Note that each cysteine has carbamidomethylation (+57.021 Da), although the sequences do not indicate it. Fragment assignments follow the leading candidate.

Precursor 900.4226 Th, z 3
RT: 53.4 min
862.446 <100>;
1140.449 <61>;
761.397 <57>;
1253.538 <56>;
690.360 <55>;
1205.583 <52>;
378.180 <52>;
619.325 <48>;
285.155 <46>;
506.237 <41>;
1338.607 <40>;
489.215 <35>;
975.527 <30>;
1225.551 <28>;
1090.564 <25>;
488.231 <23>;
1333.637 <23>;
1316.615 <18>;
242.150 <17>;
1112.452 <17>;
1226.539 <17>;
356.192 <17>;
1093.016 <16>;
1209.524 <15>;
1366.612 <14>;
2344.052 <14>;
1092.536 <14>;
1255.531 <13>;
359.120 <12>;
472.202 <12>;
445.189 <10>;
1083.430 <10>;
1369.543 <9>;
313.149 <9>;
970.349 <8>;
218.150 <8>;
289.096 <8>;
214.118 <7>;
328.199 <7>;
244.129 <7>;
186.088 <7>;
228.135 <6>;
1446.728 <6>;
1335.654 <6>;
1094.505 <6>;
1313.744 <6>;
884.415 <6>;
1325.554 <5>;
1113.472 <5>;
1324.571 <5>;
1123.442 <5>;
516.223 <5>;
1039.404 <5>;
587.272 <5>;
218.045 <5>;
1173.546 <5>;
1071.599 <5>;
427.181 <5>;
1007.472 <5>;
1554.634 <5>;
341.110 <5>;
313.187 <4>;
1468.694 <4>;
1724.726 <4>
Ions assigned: nothing assigned
Suggested sequence: unidentified

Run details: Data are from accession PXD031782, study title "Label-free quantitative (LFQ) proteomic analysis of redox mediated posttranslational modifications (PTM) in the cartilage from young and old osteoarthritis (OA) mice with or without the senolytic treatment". Sample from Mus musculus. Sample conditions: strain: C57BL/6; material: knee joint cartilage; health: osteoarthritis (anterior cruciate ligament transection). Cleaved with trypsin. Mass spectrometer used: Q Exactive HF.